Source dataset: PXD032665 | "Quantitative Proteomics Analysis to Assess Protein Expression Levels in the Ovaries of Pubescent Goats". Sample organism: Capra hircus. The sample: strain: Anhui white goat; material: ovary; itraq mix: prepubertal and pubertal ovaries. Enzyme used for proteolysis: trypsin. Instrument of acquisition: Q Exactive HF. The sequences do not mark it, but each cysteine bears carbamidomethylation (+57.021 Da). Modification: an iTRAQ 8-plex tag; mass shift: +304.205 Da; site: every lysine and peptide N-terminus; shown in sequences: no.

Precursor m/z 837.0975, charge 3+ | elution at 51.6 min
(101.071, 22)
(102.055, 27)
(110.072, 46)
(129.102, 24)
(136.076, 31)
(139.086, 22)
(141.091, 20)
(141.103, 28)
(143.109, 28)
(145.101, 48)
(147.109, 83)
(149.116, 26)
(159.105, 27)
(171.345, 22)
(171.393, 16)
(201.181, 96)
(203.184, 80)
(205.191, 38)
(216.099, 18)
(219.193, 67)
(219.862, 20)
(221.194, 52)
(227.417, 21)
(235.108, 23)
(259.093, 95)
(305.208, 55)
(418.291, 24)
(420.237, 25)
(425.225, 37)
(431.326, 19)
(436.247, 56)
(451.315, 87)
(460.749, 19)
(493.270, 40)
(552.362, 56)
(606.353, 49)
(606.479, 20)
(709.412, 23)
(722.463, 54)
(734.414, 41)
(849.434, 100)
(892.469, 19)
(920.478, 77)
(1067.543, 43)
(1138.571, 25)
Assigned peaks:
mz,ion
451.315,y1
552.362,y2
722.463,y4
436.247,b1
493.270,b2
606.353,b3
734.414,b4
849.434,b5
920.478,b6
1067.543,b7
1138.571,b8
101.071,imm. Q
305.208,cleaved tag
Putative IDs:
- MGIQDAFADNADFSGLTK (confidence 99%)
Formula: C96[13C]14H173N27[15N]2O35S
Calculated mass: 2508.2780 Da
Bond coverage: 11 of 17
Protein: Thyroxine-binding globulin (SERPINA7, A0A452EC15)
Protein positions: 345-362
Protein's organism: Capra hircus
Measured neutral mass: 2508.271 Da
Stretches of unproven order: D9-S14, G15-L16